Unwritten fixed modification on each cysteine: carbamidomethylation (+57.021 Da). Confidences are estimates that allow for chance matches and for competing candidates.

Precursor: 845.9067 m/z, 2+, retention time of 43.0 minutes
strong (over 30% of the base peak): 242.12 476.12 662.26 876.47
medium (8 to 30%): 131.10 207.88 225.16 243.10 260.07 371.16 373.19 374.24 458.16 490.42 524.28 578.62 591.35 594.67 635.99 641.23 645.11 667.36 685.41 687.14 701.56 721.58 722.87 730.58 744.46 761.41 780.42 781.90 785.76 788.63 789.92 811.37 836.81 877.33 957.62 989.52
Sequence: IQMQSNLDVADNSGAK (confident)
Mods: none; Chemical formula: C68H115N21O27S; Calculated mass: 1689.7992 Da; Precursor error: -0.2 ppm; Intensity explained: 49%
What each peak is:
b2-NH3 225.16
b2 242.12
b3 373.19
y5-H2O 458.16
y5 476.12
y6 591.35
y7 662.26
b6-NH3 685.41
y8 761.41
precursor-H2O^2 836.81
y9 876.47
y9 13C 877.33
y10 989.52

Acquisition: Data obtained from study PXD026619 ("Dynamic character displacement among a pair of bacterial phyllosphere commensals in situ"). The study covers Rhizobium sp. Leaf68 and Sphingomonas sp. Leaf257. Peptides were generated by digestion with trypsin. The mass spectrometer used was Orbitrap Fusion, with HCD as the fragmentation method. Fragments were measured at unit resolution, so match them within 0.5 m/z.